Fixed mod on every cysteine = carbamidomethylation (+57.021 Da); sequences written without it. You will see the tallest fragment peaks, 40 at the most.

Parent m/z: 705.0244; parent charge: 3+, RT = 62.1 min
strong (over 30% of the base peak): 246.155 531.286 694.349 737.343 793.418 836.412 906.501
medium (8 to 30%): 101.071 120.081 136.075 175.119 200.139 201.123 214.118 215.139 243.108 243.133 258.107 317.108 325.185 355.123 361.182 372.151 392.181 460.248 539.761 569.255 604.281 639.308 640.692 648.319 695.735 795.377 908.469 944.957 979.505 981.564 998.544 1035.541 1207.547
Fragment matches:
101.071	imm. Q
136.075	imm. Y
175.119	y1
214.118	int VN
215.139	int EL-CO
243.108	int NQ
243.133	int EL
246.155	y2
258.107	int QE
325.185	b3
361.182	y3
372.151	int NQE
460.248	y4
531.286	y5
569.255	b5
639.308	int PAVNQE
694.349	y6
737.343	b7
793.418	y7
836.412	b8
906.501	y8
1035.541	y9
1207.547	b11
ID: NPIDEPAVNQELVYAVDAR
Conf.: confident
Calculated monoisotopic mass: 2112.0487 Da
Share of listed intensity explained: 73%
Backbone bonds with an ion: 13 of 18
Protein: Filamin-A-like (LOC116305872, A0A6P8IWE9)
Residues the ladder does not order: N1-I3, D4-E5, P6-A7, N9-Q10

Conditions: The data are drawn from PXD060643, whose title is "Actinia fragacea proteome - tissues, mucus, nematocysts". Derived from Actinia fragacea. Sample conditions: extract: SDT buffer protein extract, trypsin digest. Proteolysis was carried out with trypsin. The measurements were made on Q Exactive HF.